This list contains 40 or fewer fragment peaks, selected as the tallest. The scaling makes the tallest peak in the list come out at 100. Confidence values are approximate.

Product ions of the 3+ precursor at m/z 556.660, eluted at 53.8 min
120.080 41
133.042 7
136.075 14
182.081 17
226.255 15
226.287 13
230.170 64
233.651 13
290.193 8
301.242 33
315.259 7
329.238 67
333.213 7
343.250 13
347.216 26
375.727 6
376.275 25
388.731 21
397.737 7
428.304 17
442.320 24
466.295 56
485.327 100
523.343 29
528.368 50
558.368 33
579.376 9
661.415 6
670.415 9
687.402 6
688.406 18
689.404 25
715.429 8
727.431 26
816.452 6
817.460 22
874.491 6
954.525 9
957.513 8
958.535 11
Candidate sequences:
#1 [TMT6plex]-VHLNTFGFFK[TMT6plex], probability 99%
Modified residues: a TMT 6/10/11-plex tag on the N-terminus and a TMT 6/10/11-plex tag on K10
Calculated mass: 1666.9601 Da
Backbone bonds with an ion: 9 of 9
From protein: Protein GPR107 (GPR107, Q5VW38)
Protein positions: 54-63
Neutral mass: 1666.958 Da
Stretches of unproven order: none
Peak annotations:
120.080 → immonium F
230.170 → intact tag
233.651 → b(2)²⁺
290.193 → b(3)²⁺
301.242 → a(1)
329.238 → b(1)
347.216 → b(4)²⁺
376.275 → y(1)
388.731 → b(5)-H2O²⁺
397.737 → b(5)²⁺
466.295 → b(2)
523.343 → y(2)
579.376 → b(3)
670.415 → y(3)
727.431 → y(4)
874.491 → y(5)
958.535 → y(6)-NH3

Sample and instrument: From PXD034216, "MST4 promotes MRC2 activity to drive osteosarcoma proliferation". The biological material was derived from Homo sapiens. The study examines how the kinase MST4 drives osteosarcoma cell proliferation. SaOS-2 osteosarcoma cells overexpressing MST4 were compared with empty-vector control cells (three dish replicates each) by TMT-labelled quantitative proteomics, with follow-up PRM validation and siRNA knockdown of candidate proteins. Recorded for this sample: strain: SaOS-2; material: osteosarcoma cells; tmt mix: MST4 overexpression and empty vector control, three replicates each. Digestion enzyme: trypsin. Which instrument and fragmentation? Orbitrap Fusion and HCD.